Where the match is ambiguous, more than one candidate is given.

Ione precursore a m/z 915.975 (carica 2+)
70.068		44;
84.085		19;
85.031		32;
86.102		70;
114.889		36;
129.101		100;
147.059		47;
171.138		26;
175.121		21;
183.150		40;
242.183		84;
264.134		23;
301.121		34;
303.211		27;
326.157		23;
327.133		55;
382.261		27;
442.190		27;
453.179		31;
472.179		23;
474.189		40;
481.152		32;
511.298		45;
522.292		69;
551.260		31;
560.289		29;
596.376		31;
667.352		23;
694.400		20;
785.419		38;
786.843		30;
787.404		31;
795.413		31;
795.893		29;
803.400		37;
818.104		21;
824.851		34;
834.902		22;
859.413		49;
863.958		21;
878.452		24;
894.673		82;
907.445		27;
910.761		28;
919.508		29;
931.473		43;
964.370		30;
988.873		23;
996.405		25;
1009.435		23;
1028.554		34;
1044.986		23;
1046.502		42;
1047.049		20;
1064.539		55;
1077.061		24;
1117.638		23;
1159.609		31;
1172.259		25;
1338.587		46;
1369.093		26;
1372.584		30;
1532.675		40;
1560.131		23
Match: LKGEMLDLQHGSSFLR
Match confidence: near certain, 99%
Lower-ranked matches: none in contention
Modifications: none; Explained intensity: 22%; Backbone bonds with an ion: 8 of 15; Protein match: L-lactate dehydrogenase (LOC411188, A0A7M7TFA8); Residues: 61-76; Taxon: Apis mellifera; Precursor neutral mass: 1829.935 Da
Ions assigned:
- 175.121: y1
- 522.292: y4
- 803.400: y7
- 931.473: y8
- 1159.609: y10
- 795.413: y14 2+
- 859.413: y15 2+
- 242.183: b2
- 787.404: b7
- 1028.554: b9
- 785.419: y7-H2O
- 907.445: precursor-NH3 2+

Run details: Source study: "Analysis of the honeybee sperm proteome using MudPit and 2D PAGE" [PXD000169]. The sample was sourced from Apis mellifera. The sample: material: sperm; time: adult male, 2-3 weeks after emergence; method: MudPIT, strong cation exchange then C18, Agilent QTOF. Peptides were produced with trypsin as the protease.